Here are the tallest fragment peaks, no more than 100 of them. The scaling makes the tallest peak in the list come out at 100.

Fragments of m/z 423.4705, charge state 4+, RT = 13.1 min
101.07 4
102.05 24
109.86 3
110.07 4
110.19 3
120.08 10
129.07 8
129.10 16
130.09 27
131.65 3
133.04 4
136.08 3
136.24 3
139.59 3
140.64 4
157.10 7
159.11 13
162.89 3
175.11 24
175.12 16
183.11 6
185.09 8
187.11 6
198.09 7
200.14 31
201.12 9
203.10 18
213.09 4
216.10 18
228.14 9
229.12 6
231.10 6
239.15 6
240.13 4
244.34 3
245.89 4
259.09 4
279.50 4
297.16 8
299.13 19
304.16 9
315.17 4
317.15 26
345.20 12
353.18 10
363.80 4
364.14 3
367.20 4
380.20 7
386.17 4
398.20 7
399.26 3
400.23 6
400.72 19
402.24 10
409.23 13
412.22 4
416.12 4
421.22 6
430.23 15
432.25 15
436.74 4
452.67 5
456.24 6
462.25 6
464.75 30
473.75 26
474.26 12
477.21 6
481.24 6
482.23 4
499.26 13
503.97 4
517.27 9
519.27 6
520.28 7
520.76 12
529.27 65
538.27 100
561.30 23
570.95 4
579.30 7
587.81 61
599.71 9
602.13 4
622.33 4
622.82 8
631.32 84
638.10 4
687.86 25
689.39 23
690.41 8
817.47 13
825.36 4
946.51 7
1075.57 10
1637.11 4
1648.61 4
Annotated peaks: 101.07 [immonium Q], 102.05 [immonium E], 159.11 [internal-SV-CO], 175.11 [a2], 175.12 [y1], 183.11 [internal-LS-H2O], 185.09 [b2-H2O], 187.11 [internal-SV], 198.09 [internal-TN-H2O], 200.14 [internal-NL-CO], 201.12 [internal-LS], 203.10 [b2], 216.10 [internal-TN], 228.14 [internal-NL], 229.12 [internal-VE], 231.10 [internal-EE-CO], 259.09 [internal-EE], 297.16 [internal-NLS-H2O], 299.13 [b3-H2O], 304.16 [y2], 315.17 [internal-NLS], 317.15 [b3], 345.20 [y5(2+)], 400.23 [y6-H2O(2+)], 400.72 [y6-NH3(2+)], 402.24 [a4], 409.23 [y6(2+)], 412.22 [b4-H2O], 421.22 [y10(3+)], 430.23 [b4], 432.25 [y3], 464.75 [y7-H2O(2+)], 473.75 [y7(2+)], 499.26 [b5-H2O], 517.27 [b5], 529.27 [y8-H2O(2+)], 538.27 [y8(2+)], 561.30 [y4], 579.30 [y9-NH3(2+)], 587.81 [y9(2+)], 622.33 [y10-H2O(2+)], 631.32 [y10(2+)], 687.86 [y11(2+)], 689.39 [y5], 946.51 [y7]
Candidate: TTNLSVEEQKEKER
Reliability: 0.99
Lower-ranked matches: none found
PTMs: none; Precursor error: -0.3 ppm; Matched intensity: 73%; Cleavages seen: 12 of 13; Protein: Polypeptide N-acetylgalactosaminyltransferase 3 (GALNT3, Q14435); Location: 130-143; Taxon: Homo sapiens

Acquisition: The sample under study is from Homo sapiens. The peptides result from digestion with trypsin. The technique used to fragment the peptides was HCD.